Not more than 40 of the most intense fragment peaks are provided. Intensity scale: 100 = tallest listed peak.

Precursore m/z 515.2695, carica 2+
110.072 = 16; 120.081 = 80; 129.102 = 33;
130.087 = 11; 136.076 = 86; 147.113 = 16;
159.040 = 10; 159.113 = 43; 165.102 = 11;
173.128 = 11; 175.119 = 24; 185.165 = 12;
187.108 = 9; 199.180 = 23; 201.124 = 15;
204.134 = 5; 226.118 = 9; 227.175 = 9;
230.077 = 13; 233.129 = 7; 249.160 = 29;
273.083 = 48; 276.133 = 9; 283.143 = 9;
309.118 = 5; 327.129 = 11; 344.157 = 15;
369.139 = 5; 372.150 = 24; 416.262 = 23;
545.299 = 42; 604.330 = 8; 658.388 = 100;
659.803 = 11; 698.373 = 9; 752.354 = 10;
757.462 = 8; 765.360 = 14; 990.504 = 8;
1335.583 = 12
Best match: (+43.01)-DNVIEGLAR [probable]
Mods: carbamylation on the N-terminus | Precursor error: -0.6 ppm | Stretches of unproven order: G6-A8
Fragment matches: y6 (658.388), b2 (273.083), y5 (545.299), b3 (372.150), y1 (175.119), y4 (416.262), a3 (344.157), b1 (159.040), y7 (757.462)

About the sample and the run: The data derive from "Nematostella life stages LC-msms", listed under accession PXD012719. Taxon: Nematostella vectensis. Protease: trypsin. Data acquired on Q Exactive. Peaks come from MaxQuant's processed lists, in which most multiply charged fragments are given as 1+.